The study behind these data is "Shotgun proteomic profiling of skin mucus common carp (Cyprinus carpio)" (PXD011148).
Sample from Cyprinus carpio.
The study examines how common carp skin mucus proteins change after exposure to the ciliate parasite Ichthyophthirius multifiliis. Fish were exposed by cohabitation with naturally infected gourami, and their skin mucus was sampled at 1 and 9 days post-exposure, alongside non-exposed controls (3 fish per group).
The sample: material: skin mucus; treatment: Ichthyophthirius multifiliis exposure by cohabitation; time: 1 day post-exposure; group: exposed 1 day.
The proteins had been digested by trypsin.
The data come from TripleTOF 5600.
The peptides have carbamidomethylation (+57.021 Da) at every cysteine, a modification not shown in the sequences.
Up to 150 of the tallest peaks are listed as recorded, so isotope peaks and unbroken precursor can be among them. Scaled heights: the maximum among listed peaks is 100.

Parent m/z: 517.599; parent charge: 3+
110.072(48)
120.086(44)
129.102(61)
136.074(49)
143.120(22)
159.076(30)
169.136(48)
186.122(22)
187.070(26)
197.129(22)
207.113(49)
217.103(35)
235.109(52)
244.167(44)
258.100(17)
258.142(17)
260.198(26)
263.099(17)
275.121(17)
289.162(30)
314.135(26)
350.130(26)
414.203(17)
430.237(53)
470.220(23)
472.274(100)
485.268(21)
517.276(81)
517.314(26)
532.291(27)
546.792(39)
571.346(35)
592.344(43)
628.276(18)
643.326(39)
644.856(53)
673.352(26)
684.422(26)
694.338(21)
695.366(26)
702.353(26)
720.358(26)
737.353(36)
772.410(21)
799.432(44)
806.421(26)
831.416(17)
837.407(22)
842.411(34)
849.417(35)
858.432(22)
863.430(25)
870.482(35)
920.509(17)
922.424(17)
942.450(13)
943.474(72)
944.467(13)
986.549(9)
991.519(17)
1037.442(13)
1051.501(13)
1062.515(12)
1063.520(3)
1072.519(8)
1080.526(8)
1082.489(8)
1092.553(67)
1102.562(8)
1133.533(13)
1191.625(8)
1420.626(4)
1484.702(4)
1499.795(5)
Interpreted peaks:
y2 244.167
y5 592.344
y9 991.519
y10 1092.553
y10^2+ 546.792
y11 1191.625
y12^2+ 644.856
y12^3+ 430.237
y13^2+ 702.353
b2 263.099
y1-H2O 129.102
y4-H2O 517.314
b13-NH3^2+ 694.338
a2 235.109
internal PVTGD 470.220
imm. Y 136.074
Candidates:
1) FDPVTGDVQGKYPK (firm)
Intensity explained: 28%
Cleavages seen: 7 of 13
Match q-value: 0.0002
Neutral mass: 1549.775 Da
Order not fixed by the main ion series: G6-Q9, G10-Y12, P13-K14